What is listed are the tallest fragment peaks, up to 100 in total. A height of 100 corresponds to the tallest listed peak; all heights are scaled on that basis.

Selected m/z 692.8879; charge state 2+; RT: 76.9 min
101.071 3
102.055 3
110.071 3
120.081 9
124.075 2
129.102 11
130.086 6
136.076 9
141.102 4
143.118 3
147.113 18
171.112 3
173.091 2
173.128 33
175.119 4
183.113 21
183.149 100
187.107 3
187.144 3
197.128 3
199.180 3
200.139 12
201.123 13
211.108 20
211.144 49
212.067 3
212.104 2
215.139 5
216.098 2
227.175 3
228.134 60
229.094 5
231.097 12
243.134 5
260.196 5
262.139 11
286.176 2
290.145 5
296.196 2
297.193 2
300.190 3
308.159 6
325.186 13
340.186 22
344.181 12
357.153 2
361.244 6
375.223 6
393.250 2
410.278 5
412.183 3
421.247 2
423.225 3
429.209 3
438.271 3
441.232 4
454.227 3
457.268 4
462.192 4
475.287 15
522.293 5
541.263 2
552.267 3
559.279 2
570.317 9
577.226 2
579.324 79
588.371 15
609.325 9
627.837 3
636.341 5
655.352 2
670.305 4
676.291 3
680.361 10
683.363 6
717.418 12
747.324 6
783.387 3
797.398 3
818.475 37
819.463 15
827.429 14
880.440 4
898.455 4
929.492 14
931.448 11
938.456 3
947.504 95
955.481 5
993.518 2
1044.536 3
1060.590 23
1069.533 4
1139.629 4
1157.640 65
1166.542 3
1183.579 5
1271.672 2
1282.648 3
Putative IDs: {"INPIETEINTLK": 0.99}
Mods: none; Formula: C61H105N15O21; Mass error: +0.2 ppm; Share of listed intensity explained: 69%; Backbone bonds with an ion: 10 of 11; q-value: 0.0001; From protein: Ankyrin repeat protein 1 (GL50803_0017585, A8B4Q4); Residues: 306-317; Measured neutral mass: 1383.761 Da
Fragment annotation: immonium E 102.055 | y1-H2O 129.102 | y1-NH3 130.086 | y1 147.113 | PI-CO internal 183.149 | TL-CO internal 187.144 | TL-H2O internal 197.128 | a2 200.139 | b2-NH3 211.108 | PI internal 211.144 | NP internal 212.104 | TL internal 215.139 | NT internal 216.098 | b2 228.134 | ET internal 231.097 | IE internal 243.134 | y2 260.196 | a3 297.193 | b3-NH3 308.159 | b3 325.186 | PIE internal 340.186 | IET internal 344.181 | y3 361.244 | a4 410.278 | b4-NH3 421.247 | b4 438.271 | PIET internal 441.232 | NPIE internal 454.227 | y4 475.287 | y10-H2O²⁺ 570.317 | y10²⁺ 579.324 | y5 588.371 | y11-NH3²⁺ 627.837 | y11²⁺ 636.341 | PIETEI internal 683.363 | y6 717.418 | b7 797.398 | y8-H2O 929.492 | y8 947.504 | y9 1060.590 | y10-H2O 1139.629 | y10 1157.640 | y11 1271.672

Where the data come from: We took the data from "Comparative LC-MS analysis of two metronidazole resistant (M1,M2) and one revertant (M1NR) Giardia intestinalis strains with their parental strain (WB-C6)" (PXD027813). The sample analysed here came from Giardia lamblia ATCC 50803. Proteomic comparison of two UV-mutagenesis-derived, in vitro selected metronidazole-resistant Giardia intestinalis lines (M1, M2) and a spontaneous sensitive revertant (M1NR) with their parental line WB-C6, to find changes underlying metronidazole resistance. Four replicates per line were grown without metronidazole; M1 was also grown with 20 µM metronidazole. The sample: material: trophozoite cells; medium: TYI-S-33; strain: WB-C6; genotype: parental, metronidazole sensitive. Enzyme used for proteolysis: trypsin. Mass spectrometer Q Exactive Plus, fragmentation HCD.